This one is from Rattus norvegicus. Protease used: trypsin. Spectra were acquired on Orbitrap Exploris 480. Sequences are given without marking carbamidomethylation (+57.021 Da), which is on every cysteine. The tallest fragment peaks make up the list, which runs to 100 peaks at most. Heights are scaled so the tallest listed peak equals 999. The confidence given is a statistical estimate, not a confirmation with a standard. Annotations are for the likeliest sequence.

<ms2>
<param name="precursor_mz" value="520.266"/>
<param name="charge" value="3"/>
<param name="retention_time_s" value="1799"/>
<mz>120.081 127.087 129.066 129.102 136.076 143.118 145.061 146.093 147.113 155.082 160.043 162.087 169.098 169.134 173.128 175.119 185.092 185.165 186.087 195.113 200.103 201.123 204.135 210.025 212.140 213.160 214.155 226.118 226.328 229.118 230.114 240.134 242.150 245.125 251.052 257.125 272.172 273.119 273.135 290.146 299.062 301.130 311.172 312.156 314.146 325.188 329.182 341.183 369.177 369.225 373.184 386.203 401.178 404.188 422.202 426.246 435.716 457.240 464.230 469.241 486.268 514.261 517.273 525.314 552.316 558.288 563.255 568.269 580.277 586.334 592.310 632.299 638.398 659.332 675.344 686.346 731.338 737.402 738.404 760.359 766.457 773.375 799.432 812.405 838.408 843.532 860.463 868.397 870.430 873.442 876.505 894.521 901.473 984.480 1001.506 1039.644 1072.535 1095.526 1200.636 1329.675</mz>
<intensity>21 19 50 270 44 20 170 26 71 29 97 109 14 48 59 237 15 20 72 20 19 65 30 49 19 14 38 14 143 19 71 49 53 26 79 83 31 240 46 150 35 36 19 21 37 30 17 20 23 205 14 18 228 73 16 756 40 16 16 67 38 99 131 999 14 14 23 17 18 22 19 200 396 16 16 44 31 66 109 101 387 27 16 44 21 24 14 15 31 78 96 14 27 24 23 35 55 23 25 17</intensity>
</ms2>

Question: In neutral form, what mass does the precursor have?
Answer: 1557.776 Da; that is (m/z − 1.00728) times 3.

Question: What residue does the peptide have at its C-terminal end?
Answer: Arginine [R].

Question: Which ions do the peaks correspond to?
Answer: 175.119 = y1 | 290.146 = y2 | 404.188 = y3 | 517.273 = y4 | 632.299 = y5 | 760.359 = y6 | 873.442 = y7 | 1001.506 = y8 | 1072.535 = y9 | 1200.636 = y10 | 1329.675 = y11 | 230.114 = b2 | 558.288 = b5 | 686.346 = b6 | 799.432 = b7 | 273.119 = y2-NH3 | 984.480 = y8-NH3 | 592.310 = y10-NH3^2 | 469.241 = b4-H2O | 514.261 = precursor-H2O^3 | 311.172 = internal EKA-H2O | 329.182 = internal EKA | 386.203 = internal QEK | 457.240 = internal QEKA

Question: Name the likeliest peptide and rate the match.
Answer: TQEKAQLQDLNDR
How sure: 0.99
Probable second peptide in the scan: EVTHNIHYETYR (3+, m/z 521.25): 229.118 = b2 | 568.269 = y4 | 731.338 = y5 | 868.397 = y6 | 1095.526 = y8